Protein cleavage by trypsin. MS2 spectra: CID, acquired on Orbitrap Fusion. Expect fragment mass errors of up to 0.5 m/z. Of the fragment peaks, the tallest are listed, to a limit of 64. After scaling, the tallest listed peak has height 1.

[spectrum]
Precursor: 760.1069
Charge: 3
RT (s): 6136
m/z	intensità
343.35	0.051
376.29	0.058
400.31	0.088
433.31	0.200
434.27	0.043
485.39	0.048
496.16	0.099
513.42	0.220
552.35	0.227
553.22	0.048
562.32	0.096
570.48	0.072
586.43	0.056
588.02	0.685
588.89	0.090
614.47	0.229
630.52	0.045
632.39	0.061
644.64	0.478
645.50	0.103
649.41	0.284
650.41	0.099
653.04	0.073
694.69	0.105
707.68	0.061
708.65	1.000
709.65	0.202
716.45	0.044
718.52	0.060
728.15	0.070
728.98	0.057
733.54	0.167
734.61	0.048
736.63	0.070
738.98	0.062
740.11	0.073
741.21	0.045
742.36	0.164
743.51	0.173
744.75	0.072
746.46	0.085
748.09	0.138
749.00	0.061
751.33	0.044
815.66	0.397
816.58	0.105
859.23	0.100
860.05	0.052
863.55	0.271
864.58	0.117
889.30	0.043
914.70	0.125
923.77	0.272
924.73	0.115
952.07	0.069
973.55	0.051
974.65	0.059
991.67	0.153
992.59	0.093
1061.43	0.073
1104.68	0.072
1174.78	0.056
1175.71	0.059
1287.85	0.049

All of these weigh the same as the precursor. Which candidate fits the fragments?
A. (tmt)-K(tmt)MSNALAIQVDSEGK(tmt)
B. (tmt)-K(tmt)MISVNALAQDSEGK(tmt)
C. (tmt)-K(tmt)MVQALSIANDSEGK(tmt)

A = (tmt)-K(tmt)MSNALAIQVDSEGK(tmt). Matched b and y ions: 21 for A, 9 for B and 9 for C.

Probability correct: 0.99
Explained peaks: 376.29 y1, 433.31 y2, 434.27 y2 isotope, 496.16 b5++ or y7++, 552.35 b6++, 562.32 y3, 588.02 b7++, 632.39 y4-NH3, 644.64 b8++, 649.41 y4, 650.41 y4 isotope, 708.65 b9++, 718.52 b2, 746.46 y5-H2O, 815.66 b11++, 859.23 b12++, 863.55 y6, 864.58 y6 isotope, 914.70 b13-H2O++, 923.77 b13++, 952.07 b14++, 991.67 y7, 992.59 y7 isotope, 1104.68 y8, 1174.78 b7, 1175.71 y9, 1287.85 b8